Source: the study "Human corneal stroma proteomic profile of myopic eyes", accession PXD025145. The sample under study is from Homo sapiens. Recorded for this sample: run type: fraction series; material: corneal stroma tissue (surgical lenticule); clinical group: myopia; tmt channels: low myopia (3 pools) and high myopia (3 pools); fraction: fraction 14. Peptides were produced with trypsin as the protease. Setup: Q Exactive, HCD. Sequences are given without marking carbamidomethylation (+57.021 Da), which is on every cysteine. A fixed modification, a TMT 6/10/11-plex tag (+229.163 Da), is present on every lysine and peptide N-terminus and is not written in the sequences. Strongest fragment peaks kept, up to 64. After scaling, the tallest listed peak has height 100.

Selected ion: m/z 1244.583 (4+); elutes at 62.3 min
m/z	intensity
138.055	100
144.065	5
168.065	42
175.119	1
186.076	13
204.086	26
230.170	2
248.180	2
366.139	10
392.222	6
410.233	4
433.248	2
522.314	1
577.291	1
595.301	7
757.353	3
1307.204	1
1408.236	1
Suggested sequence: unknown
Neutral mass: 4974.303 Da